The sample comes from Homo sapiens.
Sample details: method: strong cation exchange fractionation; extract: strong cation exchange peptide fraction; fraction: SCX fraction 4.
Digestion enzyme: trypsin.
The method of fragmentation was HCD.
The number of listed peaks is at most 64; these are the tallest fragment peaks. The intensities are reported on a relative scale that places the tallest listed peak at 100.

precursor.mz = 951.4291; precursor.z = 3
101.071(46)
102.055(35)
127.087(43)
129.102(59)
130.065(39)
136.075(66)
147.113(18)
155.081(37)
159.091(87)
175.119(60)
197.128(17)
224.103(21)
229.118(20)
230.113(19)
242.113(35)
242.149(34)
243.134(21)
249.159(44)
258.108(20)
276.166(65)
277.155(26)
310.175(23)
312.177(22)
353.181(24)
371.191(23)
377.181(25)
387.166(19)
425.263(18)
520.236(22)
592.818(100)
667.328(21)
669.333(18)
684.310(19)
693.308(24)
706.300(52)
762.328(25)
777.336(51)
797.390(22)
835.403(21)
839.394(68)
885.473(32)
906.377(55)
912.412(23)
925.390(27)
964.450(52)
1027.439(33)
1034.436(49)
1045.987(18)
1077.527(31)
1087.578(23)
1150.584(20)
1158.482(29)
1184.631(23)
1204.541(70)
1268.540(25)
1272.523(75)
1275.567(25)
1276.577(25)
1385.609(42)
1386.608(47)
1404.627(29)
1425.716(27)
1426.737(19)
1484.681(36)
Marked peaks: 101.071 [Imm-Q] | 102.055 [Imm-E] | 127.087 [a2] | 136.075 [Imm-Y] | 155.081 [b2] | 175.119 [y1] | 224.103 [b3-H2O] | 242.113 [b3] | 312.177 [y2] | 387.166 [b4-H2O] | 425.263 [y3] | 669.333 [y5] | 693.308 [y11²⁺] | 762.328 [b7] | 797.390 [y6] | 912.412 [y7] | 925.390 [b8] | 964.450 [y16²⁺] | 1027.439 [y8] | 1158.482 [y9] | 1272.523 [y10] | 1385.609 [y11] | 1386.608 [y11 isotope] | 1484.681 [y12]
Best candidate: GPSYEDLYTQN[+0.9840]VVINMDDQEDLHR - 0.55 / GPSYEDLYTQ[+0.9840]NVVINMDDQEDLHR - 0.40 / GPSYEDLYTQNVVINMDDQEDLHR via the M+1 peak - 0.05
From protein: General transcription factor IIE subunit 1 (GTF2E1, P29083) | Position in protein: 243-266 | Organism: Homo sapiens